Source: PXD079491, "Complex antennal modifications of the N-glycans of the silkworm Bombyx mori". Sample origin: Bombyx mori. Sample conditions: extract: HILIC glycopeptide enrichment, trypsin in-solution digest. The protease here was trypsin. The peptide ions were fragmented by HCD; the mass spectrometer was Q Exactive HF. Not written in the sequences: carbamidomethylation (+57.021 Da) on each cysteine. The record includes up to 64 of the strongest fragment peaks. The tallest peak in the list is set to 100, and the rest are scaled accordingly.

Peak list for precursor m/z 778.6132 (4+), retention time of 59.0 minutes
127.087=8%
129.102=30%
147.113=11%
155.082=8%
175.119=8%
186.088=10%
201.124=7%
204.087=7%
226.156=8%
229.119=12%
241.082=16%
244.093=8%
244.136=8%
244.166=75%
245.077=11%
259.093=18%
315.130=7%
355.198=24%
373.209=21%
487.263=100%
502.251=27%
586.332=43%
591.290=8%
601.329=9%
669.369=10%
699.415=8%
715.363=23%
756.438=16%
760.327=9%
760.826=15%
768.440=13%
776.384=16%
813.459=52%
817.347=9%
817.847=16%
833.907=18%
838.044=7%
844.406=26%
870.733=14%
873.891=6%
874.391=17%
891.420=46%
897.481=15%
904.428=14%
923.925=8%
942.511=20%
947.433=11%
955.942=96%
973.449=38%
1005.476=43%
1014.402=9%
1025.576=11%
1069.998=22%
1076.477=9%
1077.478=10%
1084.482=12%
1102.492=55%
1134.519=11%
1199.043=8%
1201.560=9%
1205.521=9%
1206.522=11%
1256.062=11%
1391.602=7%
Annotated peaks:
147.113	y1
244.166	y2
373.209	y3
502.251	y4
715.363	y6
844.406	y7
973.449	y8
1102.492	y9
1201.560	y10
669.369	b6
768.440	b7
897.481	b8
1025.576	b9
833.907	b15++
891.420	b16++
955.942	b17++
1005.476	b18++
1069.998	b19++
1134.519	b20++
1199.043	b21++
1256.062	b22++
870.733	b23+++
129.102	y1-H2O
226.156	y2-H2O
355.198	y3-H2O
1084.482	y9-H2O
947.433	b17-NH3++
201.124	internal VE-CO
229.119	internal VE
241.082	internal EE-H2O
244.093	internal EN
245.077	internal DE
259.093	internal EE
315.130	internal AEN
Possible sequences:
1. KVQNQAVEKPAENDDDEVEEENVEEPK (0.99)
Formula: C128H203N35O55
Cleavages seen: 16 of 26
From protein: DNA-(apurinic or apyrimidinic site) endonuclease (101739740, A0A8R1WKP2)
Position in protein: 205-231
Measured neutral mass: 3110.424 Da
Residues the ladder does not order: K1-A6, P10-D15
Probable co-eluting peptide: GPPPNQGGAQGDEGQEGGIVPSQR (3+, m/z 778.04): b2 155.082, y1 175.119, y4 487.263, y5 586.332, b6 591.290, y6 699.415, y7 756.438, y8 813.459, b10 904.428, b12 1076.477, b13 1205.521